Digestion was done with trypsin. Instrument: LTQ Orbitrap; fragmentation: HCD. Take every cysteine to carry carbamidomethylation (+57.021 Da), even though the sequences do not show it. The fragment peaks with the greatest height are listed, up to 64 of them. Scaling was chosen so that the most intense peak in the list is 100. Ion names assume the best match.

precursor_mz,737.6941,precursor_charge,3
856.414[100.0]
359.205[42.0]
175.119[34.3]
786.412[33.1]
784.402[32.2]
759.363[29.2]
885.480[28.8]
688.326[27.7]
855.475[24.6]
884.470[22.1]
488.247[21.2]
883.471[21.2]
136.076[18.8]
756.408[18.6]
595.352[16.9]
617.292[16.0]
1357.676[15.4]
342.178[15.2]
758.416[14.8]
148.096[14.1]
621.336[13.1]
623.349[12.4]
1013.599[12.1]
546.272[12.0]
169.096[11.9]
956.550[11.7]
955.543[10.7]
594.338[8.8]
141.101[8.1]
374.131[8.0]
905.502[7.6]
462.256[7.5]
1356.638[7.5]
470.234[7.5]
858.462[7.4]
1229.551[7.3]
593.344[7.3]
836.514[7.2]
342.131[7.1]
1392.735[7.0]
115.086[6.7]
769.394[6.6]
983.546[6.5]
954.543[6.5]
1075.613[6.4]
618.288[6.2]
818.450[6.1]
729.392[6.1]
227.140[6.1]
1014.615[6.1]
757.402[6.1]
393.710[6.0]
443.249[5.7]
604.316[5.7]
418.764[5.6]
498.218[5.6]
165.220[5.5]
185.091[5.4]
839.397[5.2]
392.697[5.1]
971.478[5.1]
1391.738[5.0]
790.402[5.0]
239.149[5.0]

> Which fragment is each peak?
136.076 imm Y, 141.101 internal PA-CO, 169.096 internal PA, 175.119 y1, 185.091 internal PS, 342.178 y3-NH3, 359.205 y3, 374.131 internal SGND, 392.697 b6++, 470.234 y4-H2O, 488.247 y4, 498.218 internal PAAEE, 593.344 a5, 604.316 b5-NH3, 617.292 y5, 621.336 b5, 688.326 y6, 756.408 a6, 759.363 y7, 784.402 b6, 839.397 y8-NH3, 855.475 a7, 856.414 y8, 883.471 b7, 884.470 b7 M+1, 1229.551 y12

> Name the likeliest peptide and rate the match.
1. [+28.0313]-VRSSYYVVSGNDPAAEEPSR - 90%

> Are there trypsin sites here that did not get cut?
1 altogether: after R2.